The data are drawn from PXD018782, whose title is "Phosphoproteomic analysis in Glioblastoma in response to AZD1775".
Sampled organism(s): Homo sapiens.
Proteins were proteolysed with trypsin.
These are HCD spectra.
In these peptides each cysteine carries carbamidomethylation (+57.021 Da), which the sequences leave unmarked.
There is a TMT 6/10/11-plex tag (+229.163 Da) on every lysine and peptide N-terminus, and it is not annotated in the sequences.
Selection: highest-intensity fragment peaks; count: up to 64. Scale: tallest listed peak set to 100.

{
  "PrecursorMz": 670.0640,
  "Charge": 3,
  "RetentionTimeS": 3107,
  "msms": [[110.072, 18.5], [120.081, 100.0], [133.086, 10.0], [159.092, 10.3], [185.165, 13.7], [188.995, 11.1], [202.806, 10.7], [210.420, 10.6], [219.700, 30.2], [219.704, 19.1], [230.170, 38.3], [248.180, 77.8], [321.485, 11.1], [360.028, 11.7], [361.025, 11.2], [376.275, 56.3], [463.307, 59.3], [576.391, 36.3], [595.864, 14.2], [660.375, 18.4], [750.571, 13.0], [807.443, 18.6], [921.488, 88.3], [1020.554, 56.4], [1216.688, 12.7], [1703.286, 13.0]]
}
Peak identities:
ion	m/z
y1 +K	376.275
y2 +S	463.307
y3 +L	576.391
b4	660.375
b5 +F	807.443
b6 +N	921.488
b7 +V	1020.554
imm(F)	120.081
tag ion	230.170
Assignment: LTTDFNVIVEALSK
Est. probability: 99%
Lower-ranked matches: nothing close
PTMs: only the fixed ones
Chemical formula: C86[13C]8H156N18[15N]2O27
Error: +2.2 ppm
Cleavages seen: 7 of 13
Protein: Lupus La protein (SSB, P05455)
Observed mass: 2007.170 Da
Order not shown by the fragments: L1-D4, I8-A11